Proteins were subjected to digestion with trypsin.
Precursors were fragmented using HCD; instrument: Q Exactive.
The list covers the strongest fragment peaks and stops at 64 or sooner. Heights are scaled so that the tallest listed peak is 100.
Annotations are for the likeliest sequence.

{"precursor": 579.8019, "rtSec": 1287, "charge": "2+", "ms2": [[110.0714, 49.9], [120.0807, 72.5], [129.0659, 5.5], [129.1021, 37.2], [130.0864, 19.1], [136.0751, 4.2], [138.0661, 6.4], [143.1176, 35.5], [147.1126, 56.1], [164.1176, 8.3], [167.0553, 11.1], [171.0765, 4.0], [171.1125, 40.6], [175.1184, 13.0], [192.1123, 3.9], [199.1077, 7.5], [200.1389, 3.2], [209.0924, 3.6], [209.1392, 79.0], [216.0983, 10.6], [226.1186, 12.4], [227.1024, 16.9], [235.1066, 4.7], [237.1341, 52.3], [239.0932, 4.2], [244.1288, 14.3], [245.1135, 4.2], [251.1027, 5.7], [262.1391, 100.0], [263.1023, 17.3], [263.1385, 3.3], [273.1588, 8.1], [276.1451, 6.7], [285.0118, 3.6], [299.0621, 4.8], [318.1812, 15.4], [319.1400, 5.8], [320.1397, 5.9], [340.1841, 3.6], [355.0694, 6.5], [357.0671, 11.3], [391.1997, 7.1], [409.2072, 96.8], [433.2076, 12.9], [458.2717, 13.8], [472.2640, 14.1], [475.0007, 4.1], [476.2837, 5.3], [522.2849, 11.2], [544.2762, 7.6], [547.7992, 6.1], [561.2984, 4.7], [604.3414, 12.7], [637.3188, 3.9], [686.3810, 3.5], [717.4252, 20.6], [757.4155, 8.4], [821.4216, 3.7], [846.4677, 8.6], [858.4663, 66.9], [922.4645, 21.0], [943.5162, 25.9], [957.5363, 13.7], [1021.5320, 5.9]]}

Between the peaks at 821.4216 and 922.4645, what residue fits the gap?
Peak-to-peak difference 101.0429; matches threonine (T), residue mass 101.0477.

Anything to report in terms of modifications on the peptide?
Yes, the peptide bears oxidation on M9.

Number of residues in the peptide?
A total of 10 residues.

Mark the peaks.
175.1184 -> y1 +R | 821.4216 -> y7 | 922.4645 -> y8 +T | 1021.5320 -> y9 +V | 237.1341 -> b2 +HV | 458.2717 -> y4-CH4SO | 686.3810 -> y6-CH4SO | 757.4155 -> y7-CH4SO | 858.4663 -> y8-CH4SO | 957.5363 -> y9-CH4SO | 209.1392 -> a2 | 547.7992 -> p-CH4SO++ | 110.0714 -> imm. H

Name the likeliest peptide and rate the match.
1) HVTALDLSM(ox)R (prob. 99%)

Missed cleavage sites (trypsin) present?
Zero missed sites.